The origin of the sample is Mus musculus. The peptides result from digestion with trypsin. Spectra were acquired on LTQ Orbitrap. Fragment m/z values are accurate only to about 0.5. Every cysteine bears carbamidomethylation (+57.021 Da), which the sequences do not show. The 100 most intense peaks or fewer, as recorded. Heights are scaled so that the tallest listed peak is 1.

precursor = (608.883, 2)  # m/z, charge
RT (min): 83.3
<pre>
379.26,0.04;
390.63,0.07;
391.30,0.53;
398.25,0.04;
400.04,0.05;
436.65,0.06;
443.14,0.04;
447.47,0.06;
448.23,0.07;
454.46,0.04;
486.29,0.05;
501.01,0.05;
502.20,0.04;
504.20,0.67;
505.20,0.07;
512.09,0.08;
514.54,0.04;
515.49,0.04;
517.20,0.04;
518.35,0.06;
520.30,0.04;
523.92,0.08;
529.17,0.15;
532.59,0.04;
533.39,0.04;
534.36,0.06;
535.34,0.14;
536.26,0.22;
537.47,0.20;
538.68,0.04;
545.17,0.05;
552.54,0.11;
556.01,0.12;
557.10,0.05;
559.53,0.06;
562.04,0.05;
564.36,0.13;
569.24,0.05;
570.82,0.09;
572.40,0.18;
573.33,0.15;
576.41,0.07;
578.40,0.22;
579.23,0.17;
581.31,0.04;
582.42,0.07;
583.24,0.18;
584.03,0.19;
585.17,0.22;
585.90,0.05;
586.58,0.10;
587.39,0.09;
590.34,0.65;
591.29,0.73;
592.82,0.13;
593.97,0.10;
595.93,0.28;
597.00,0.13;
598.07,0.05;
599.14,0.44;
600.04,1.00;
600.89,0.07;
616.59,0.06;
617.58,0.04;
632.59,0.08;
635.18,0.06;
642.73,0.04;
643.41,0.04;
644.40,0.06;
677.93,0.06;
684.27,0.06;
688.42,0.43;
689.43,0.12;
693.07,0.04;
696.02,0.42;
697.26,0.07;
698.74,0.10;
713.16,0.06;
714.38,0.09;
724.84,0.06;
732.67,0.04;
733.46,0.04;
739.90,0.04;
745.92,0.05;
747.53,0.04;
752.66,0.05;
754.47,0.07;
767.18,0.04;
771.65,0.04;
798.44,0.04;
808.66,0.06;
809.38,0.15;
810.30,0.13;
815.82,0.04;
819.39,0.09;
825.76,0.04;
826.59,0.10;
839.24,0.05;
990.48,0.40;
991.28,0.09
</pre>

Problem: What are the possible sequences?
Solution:
1. LIGNMALLPLR[+6.0201] [0.99]

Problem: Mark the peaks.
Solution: 391.30 y3 +PLR[+6.0201] | 504.20 y4 +L | 688.42 y6 +AL | 819.39 y7 +M | 990.48 y9 +GN | 552.54 y10++ +I | 529.17 b5 | 486.29 y4-H2O | 512.09 b5-NH3 | 583.24 b6-NH3 | 809.38 b8-NH3 | 600.04 p-H2O++ | 505.20 y4 isotope | 689.43 y6 isotope

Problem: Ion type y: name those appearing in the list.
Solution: y3, y4, y6, y7, y9 and y10.

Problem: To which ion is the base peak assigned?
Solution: m/z 600.04 represents p-H2O++, namely the whole peptide after loss of water.

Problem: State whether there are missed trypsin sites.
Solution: None present.

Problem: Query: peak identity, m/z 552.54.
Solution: m/z 552.54 is labelled y10++, which refers to the last 10 residues (IGNMALLPLR), charge 2+.